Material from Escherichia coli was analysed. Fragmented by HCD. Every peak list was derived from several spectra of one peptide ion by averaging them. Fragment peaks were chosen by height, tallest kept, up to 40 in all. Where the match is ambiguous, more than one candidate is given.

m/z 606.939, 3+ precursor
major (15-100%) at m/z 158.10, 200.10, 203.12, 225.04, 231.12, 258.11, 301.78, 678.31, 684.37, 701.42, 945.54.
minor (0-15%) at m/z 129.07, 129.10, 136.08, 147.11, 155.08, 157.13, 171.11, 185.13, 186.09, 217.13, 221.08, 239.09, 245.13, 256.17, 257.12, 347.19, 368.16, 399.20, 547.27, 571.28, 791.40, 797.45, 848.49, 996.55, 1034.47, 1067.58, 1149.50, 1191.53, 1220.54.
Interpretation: YGFGSADAMQIMAEAEK (confidence 90%)
PTMs: none | Monoisotopic mass: 1817.7964 Da | Share of listed intensity explained: 15% | Protein: Glutathione hydrolase proenzyme (ggt, P18956) | Taxon: Escherichia coli | Residues the ladder does not order: Y1-F3, G4-Q10, A13-E14, A15-E16
Labelled peaks:
mz,ion
129.10,y1-H2O
136.08,immonium Y
147.11,y1
347.19,y3
368.16,b3
547.27,y5
678.31,y6
791.40,y7